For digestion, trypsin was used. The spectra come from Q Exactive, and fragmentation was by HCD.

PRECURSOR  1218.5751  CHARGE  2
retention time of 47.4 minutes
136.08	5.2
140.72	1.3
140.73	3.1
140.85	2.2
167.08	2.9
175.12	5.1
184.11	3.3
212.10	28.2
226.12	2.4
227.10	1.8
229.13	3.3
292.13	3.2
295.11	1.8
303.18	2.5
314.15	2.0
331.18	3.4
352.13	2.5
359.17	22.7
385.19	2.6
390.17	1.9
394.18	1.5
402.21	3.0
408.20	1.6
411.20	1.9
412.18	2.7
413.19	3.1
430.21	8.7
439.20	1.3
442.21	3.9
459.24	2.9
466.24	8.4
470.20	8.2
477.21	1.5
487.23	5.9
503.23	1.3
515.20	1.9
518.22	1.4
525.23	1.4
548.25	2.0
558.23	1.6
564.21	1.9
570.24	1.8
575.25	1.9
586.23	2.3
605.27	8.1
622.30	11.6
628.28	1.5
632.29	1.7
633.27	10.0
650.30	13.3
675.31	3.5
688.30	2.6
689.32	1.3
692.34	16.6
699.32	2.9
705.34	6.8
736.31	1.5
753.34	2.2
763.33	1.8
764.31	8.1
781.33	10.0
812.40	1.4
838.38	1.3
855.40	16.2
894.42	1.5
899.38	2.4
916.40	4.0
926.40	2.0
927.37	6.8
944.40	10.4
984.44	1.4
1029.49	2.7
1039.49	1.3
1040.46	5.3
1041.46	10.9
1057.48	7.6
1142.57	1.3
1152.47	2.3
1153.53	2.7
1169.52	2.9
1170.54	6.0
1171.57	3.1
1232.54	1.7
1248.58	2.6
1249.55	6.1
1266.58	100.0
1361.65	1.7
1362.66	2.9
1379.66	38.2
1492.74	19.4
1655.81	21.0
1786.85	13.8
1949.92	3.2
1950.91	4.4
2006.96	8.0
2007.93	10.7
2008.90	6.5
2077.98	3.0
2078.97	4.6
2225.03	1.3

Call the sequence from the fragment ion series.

The precursor appears at m/z 1218.5751 with charge 2+; its neutral mass is 2435.136 Da.

From the C-terminus, the y series, with water plus one proton (19.018) as its origin:
y1 175.12: +156.10 = R
y2 303.18: +128.06 = Q
y3 466.24: +163.06 = Y
y5 692.34: +226.10 = a gap that fits E + P (order open)
y6 855.40: +163.06 = Y
y7 984.44: +129.04 = E
y8 1041.46: +57.02 = G
y9 1169.52: +128.06 = Q
y10 1266.58: +97.06 = P
y11 1379.66: +113.08 = L/I
y12 1492.74: +113.08 = L/I
y13 1655.81: +163.07 = Y
y14 1786.85: +131.04 = M
y15 1949.92: +163.07 = Y
y ion 2077.98: +128.06 = a gap that fits Q, or A + G (order open)
y ion 2225.03: +147.05 = F
Beyond the last y ion, up to the whole peptide (MH+): 211.11 = a gap that fits N + P (order open)

b series, N-terminal residue first, counted from a proton (1.007):
b2 212.10: +211.09 = a gap that fits N + P (order open)
b3 359.17: +147.07 = F
b4 430.21: +71.04 = A
b5 487.23: +57.02 = G
b6 650.30: +163.07 = Y
b7 781.33: +131.03 = M
b8 944.40: +163.07 = Y
b9 1057.48: +113.08 = L/I

These steps get as far as [211.09]FAGYMYLLPQGEY[226.10]YQR, leaving the gaps open. Mass does not tell L from I, so L stands for either.

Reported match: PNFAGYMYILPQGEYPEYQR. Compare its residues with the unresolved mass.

211.09 Da is PN, whose residues add up to 211.096.
226.10 Da is PE, whose residues add up to 226.095.
Its calculated mass is 2435.126 Da, and the precursor gives 2435.136.

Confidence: 95%
Interpreted peaks:
m/z 1266.58: y10
m/z 1379.66: y11
m/z 212.10: b2
m/z 359.17: b3
m/z 1655.81: y13
m/z 1492.74: y12
m/z 692.34: y5
m/z 855.40: y6
m/z 1786.85: y14
m/z 650.30: b6
m/z 622.30: a6
m/z 1041.46: y8
m/z 944.40: b8
m/z 633.27: b6-NH3
m/z 781.33: b7
m/z 430.21: b4
m/z 466.24: y3
m/z 470.20: b5-NH3
m/z 764.31: b7-NH3
m/z 1057.48: b9
m/z 927.37: b8-NH3
m/z 1249.55: y10-NH3
m/z 487.23: b5
m/z 1040.46: b9-NH3
m/z 136.08: imm. Y
m/z 175.12: y1
m/z 2078.97: y17+i
m/z 1950.91: y15+i
m/z 916.40: a8
m/z 675.31: y5-NH3
m/z 331.18: a3
m/z 184.11: a2
m/z 1949.92: y15
m/z 292.13: internal YQ
m/z 413.19: b4-NH3
m/z 402.21: a4
m/z 2077.98: y17
m/z 1169.52: y9
m/z 459.24: a5
m/z 412.18: internal PQGE
m/z 1153.53: b10-NH3
m/z 1029.49: a9
m/z 352.13: internal GYM
m/z 303.18: y2
m/z 226.12: internal PQ
m/z 753.34: a7
m/z 575.25: internal PQGEY
m/z 515.20: internal GYMY
m/z 227.10: internal PE
m/z 295.11: internal YM
m/z 763.33: b7-H2O
m/z 1361.65: y11-H2O
m/z 408.20: internal MYI
m/z 984.44: y7
m/z 518.22: internal PEYQ
m/z 439.20: internal FAGY
m/z 2225.03: y18
m/z 1039.49: y17^2
m/z 838.38: y6-NH3